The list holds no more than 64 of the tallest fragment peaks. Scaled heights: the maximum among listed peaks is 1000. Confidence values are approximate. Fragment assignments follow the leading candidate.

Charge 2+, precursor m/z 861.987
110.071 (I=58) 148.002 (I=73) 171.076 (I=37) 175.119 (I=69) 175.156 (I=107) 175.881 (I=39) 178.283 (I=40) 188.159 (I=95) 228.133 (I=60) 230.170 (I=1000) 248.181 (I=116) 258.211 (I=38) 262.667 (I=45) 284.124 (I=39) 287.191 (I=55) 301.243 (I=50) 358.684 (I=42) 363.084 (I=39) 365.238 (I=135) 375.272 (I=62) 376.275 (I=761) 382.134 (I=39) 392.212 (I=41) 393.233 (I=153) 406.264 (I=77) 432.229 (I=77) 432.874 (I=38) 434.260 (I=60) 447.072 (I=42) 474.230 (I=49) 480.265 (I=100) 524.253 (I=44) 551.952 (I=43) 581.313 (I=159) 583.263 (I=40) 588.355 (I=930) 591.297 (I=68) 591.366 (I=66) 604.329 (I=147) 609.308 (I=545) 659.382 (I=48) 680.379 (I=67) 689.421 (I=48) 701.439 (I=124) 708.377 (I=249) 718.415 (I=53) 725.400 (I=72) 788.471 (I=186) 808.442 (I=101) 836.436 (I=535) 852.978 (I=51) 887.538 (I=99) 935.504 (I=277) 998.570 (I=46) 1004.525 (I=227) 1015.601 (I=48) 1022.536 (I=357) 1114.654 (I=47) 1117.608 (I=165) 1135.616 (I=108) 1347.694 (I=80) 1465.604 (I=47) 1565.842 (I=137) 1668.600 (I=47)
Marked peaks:
376.275,y1 +K(+229.16)
588.355,y3 +PD
701.439,y4 +I
788.471,y5 +S
887.538,y6 +V
1015.601,y7 +Q
393.233,b1 +(+229.16)-Y
480.265,b2 +S
609.308,b3 +E
708.377,b4 +V
836.436,b5 +Q
935.504,b6 +V
1022.536,b7 +S
1135.616,b8 +I
1347.694,b10 +PD
998.570,y7-NH3
591.297,b3-H2O
1004.525,b7-H2O
1117.608,b8-H2O
365.238,a1
581.313,a3
680.379,a4
808.442,a5
852.978,precursor-H2O^2
228.133,int VQ
230.170,intact tag
Possible identities:
* (+229.16)-YSEVQVSIPDK(+229.16), firm
Monoisotopic mass: 1721.9605 Da; Matched intensity: 75%; Cleavages seen: 9 of 10; Order not shown by the fragments: P9-D10

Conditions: Organism: Mus musculus. Sample conditions: strain: C57BL/6J; genotype: wild type. Digestion of the proteins employed trypsin. The instrument was Orbitrap Fusion Lumos.